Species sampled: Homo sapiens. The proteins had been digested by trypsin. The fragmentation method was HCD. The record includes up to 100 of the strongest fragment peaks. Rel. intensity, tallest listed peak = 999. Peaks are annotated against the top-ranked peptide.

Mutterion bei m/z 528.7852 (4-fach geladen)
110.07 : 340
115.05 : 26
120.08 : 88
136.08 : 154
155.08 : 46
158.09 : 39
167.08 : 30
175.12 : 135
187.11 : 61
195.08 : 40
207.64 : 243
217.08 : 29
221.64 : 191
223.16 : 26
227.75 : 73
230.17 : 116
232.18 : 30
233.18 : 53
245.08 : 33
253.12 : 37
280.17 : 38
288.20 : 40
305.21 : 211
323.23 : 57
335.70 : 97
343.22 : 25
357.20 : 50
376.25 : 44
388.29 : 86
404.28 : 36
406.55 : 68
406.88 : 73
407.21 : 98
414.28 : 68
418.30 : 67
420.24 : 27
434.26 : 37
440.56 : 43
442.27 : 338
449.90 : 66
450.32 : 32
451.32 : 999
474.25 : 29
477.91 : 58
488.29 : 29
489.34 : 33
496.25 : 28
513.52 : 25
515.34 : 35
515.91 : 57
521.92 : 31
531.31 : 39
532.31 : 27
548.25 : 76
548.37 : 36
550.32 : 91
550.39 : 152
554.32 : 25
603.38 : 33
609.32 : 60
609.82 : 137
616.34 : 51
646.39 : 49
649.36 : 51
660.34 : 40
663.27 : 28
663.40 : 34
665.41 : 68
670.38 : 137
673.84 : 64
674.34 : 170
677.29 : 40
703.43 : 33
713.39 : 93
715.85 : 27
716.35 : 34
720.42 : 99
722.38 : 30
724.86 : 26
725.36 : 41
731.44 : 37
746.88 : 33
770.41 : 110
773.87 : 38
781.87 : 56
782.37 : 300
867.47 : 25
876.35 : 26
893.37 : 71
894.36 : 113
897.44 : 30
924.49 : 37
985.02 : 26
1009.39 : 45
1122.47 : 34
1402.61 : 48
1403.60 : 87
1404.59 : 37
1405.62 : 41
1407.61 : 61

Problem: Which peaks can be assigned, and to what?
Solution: 110.07 -> immonium H, 120.08 -> immonium F, 221.64 -> b1++, 305.21 -> whole tag, 335.70 -> b3++, 406.55 -> b7+++, 406.88 -> b7+++ 13C, 407.21 -> b7+++ 13C2, 414.28 -> a1, 442.27 -> b1, 451.32 -> y1, 548.25 -> int(DFRE), 550.39 -> y2, 609.32 -> b7++, 665.41 -> y3, 670.38 -> b3, 673.84 -> b8++, 715.85 -> b9-NH3++, 716.35 -> b9-NH3++ 13C, 781.87 -> b10++

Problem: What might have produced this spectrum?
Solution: [+304.2071]-HLDFREDETDVK[+304.2071]
Estimated probability: 0.99

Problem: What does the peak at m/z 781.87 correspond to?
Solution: Identity of m/z 781.87: b10++ - the first 10 residues (HLDFREDETD), charge 2+.

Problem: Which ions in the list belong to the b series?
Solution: b1, b3, b7, b8 and b10.

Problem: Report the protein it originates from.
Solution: Serine/threonine-protein kinase ATR (ATR, Q13535), residues 792 to 803.

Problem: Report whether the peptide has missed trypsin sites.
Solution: No cut occurred after R5, so the count is 1.